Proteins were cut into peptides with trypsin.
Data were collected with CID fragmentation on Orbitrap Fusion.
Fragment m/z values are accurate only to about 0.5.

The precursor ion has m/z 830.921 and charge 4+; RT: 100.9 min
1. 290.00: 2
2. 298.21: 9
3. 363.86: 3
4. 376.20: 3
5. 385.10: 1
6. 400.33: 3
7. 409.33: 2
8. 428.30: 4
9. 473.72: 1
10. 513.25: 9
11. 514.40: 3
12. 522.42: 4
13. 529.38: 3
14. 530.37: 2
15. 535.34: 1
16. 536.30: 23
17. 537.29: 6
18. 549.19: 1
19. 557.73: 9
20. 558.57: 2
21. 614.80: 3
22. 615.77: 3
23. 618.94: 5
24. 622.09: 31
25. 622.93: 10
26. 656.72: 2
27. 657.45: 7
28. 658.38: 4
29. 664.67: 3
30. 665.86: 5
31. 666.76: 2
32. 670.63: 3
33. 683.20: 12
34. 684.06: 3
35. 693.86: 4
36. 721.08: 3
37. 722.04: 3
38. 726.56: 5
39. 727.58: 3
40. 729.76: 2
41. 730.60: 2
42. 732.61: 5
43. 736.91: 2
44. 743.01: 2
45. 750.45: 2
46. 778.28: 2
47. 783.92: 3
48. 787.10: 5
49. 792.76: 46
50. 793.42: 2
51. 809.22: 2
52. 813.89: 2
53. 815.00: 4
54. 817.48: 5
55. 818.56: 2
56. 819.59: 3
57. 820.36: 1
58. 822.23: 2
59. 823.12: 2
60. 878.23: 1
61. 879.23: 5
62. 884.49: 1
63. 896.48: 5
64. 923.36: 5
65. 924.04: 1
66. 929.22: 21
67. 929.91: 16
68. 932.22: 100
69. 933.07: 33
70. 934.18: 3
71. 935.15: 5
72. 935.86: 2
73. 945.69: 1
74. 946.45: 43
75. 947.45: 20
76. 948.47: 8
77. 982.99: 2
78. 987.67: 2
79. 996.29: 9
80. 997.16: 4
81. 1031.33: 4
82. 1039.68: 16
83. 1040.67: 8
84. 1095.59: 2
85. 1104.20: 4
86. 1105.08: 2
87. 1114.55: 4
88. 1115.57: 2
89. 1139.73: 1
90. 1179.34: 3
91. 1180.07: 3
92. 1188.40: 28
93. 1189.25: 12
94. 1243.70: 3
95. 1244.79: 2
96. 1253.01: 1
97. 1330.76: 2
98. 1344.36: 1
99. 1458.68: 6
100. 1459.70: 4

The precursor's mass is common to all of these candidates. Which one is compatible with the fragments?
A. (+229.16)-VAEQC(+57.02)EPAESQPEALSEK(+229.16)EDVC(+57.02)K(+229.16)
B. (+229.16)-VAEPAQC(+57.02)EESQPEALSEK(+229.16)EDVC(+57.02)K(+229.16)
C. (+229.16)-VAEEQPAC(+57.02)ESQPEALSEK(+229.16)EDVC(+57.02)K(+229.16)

A
The b and y ion matches total 29 for A, 23 for B and 25 for C.

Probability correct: 0.99
Annotation: y(1) +K(+229.16) = 376.20 | y(2) +C(+57.02) = 536.30 | y(7)++ = 683.20 | y(12)++ = 932.22 | y(12)+++ = 622.09 | y(13)++ +Q = 996.29 | y(14)++ +S = 1039.68 | y(15)++ +E = 1104.20 | y(17)++ +PA = 1188.40 | y(17)+++ = 792.76 | b(2) +(+229.16)-VA = 400.33 | b(3) +E = 529.38 | b(4) +Q = 657.45 | b(5) +C(+57.02) = 817.48 | b(6) +E = 946.45 | b(8) +PA = 1114.55 | b(8)++ = 557.73 | b(11) +ESQ = 1458.68 | b(15)++ = 935.15 | y(2) M+1 = 537.29 | b(4) M+1 = 658.38 | b(5) M+1 = 818.56 | b(6) M+1 = 947.45 | b(8) M+1 = 1115.57 | b(11) M+1 = 1459.70